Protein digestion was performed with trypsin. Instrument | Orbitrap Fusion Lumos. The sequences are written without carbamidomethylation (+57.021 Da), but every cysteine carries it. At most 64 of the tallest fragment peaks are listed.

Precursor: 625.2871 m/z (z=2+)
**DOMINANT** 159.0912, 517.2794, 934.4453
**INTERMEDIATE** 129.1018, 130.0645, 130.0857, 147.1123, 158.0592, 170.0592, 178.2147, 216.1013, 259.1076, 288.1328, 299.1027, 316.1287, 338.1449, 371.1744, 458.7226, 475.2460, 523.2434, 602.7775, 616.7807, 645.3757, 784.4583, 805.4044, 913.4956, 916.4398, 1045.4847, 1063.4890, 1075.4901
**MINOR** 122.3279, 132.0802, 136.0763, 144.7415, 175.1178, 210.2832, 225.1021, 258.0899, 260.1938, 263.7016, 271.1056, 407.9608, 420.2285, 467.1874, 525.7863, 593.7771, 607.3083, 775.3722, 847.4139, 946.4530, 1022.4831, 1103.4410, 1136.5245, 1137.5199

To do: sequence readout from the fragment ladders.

With m/z 625.2871 and charge 2+, the precursor has a neutral mass of 1248.560 Da.

The y-ion series, read from the C-terminus, with a start of 19.018 (water plus a proton):
y1 147.1123: +128.0945 = K
y2 260.1938: +113.0815 = L/I
y3 420.2285: +160.0347 = C(+57.02)
y4 517.2794: +97.0509 = P
y5 645.3757: +128.0963 = K
y6 805.4044: +160.0287 = C(+57.02)
y7 934.4453: +129.0409 = E
y8 1063.4890: +129.0437 = E
Final y -> MH+: 186.08 = W

WEECKPCLK, calculated mass 1248.563 Da, is the peptide that was matched. The ladders do not distinguish L from I.

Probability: 99%
Peaks accounted for: 129.10 = y1-H2O, 130.09 = y1-NH3, 147.11 = y1, 159.09 = immonium W, 258.09 = internal-PC, 260.19 = y2, 288.13 = a2, 316.13 = b2, 371.17 = internal-PCL, 420.23 = y3, 458.72 = y7-H2O++, 517.28 = y4, 523.24 = y8-H2O++, 616.78 = precursor-NH3++, 645.38 = y5, 805.40 = y6, 916.44 = y7-H2O, 934.45 = y7, 1045.48 = y8-H2O, 1063.49 = y8